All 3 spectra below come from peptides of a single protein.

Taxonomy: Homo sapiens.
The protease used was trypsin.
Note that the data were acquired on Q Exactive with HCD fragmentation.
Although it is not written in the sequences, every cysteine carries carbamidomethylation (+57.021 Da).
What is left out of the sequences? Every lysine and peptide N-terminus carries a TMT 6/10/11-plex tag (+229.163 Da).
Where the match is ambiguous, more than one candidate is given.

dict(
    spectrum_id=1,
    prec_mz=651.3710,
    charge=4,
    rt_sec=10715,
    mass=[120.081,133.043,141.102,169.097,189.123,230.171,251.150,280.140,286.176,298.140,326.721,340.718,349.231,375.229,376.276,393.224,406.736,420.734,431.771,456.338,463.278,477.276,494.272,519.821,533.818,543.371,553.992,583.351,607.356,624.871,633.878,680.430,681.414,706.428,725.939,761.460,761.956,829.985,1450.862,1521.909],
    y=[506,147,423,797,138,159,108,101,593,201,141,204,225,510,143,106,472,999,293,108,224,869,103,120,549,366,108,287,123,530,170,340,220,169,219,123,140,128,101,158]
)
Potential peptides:
- LLSHCLLVTLAAHLPAEFTPAV: very high
Annotation: immonium F at 120.08 | immonium C(cam) at 133.04 | PA-28 internal at 141.10 | PA internal at 169.10 | y2 at 189.12 | whole tag at 230.17 | HL internal at 251.15 | AAH internal at 280.14 | y3 at 286.18 | PAE internal at 298.14 | b4^2+ at 340.72 | LAAH internal at 393.22 | b5^2+ at 420.73 | b2 at 456.34 | b6^2+ at 477.28 | b7^2+ at 533.82 | b3 at 543.37 | b8^2+ at 583.35 | b9-18^2+ at 624.87 | b9^2+ at 633.88 | b4 at 680.43 | b10-18^2+ at 681.41 | b11^2+ at 725.94 | b12^2+ at 761.46 | b12^2+ isotope at 761.96 | b13^2+ at 829.99 | b11 at 1450.86 | b12 at 1521.91

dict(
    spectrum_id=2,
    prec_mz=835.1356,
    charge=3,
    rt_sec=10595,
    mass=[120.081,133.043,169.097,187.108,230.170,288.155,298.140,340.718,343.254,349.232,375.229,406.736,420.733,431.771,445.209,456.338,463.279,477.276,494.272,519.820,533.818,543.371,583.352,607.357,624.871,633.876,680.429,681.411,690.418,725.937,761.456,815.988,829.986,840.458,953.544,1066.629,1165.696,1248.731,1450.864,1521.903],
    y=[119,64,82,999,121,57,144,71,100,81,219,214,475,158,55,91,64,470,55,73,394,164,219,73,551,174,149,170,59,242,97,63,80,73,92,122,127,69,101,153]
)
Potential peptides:
- LLSHCLLVTLAAHLPAEFTPA: very high
Annotation: immonium F at 120.08 | immonium C(cam) at 133.04 | y2-18 at 169.10 | y2 at 187.11 | whole tag at 230.17 | y3 at 288.16 | PAE internal at 298.14 | b4^2+ at 340.72 | b1 at 343.25 | b5^2+ at 420.73 | PAEF internal at 445.21 | b2 at 456.34 | b6^2+ at 477.28 | b7^2+ at 533.82 | b3 at 543.37 | b8^2+ at 583.35 | b9-18^2+ at 624.87 | b9^2+ at 633.88 | b4 at 680.43 | b10-18^2+ at 681.41 | b10^2+ at 690.42 | b11^2+ at 725.94 | b12^2+ at 761.46 | b13^2+ at 829.99 | b5 at 840.46 | b6 at 953.54 | b7 at 1066.63 | b8 at 1165.70 | b9-18 at 1248.73 | b11 at 1450.86 | b12 at 1521.90

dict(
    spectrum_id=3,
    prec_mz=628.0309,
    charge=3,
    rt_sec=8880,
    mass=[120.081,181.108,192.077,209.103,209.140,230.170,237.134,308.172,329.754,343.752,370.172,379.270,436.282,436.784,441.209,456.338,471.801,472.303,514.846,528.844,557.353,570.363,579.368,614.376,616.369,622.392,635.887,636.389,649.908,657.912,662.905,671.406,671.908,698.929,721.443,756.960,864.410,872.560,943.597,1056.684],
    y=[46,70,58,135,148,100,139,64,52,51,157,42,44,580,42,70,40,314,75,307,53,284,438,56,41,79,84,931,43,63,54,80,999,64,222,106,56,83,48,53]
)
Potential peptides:
- KVADALTNAVAHVD: very high
Annotation: AH-28 internal at 181.11 | AH internal at 209.10 | HV-28 internal at 209.14 | whole tag at 230.17 | HV internal at 237.13 | VAH internal at 308.17 | b2^2+ at 343.75 | y3 at 370.17 | b3^2+ at 379.27 | b4^2+ at 436.78 | y4 at 441.21 | b5^2+ at 472.30 | b6^2+ at 528.84 | b7-18^2+ at 570.36 | b7^2+ at 579.37 | b8^2+ at 636.39 | b9-18^2+ at 662.91 | b9^2+ at 671.91 | b10^2+ at 721.44 | b11^2+ at 756.96 | b4 at 872.56 | b5 at 943.60 | b6 at 1056.68

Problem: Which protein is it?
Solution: Hemoglobin subunit alpha (HBA1, P69905).

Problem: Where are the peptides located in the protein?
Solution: KVADALTNAVAHVD (62-75), LLSHCLLVTLAAHLPAEFTPA (101-121), LLSHCLLVTLAAHLPAEFTPAV (101-122).

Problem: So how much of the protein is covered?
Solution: 36 of 142 amino acid residues (25%).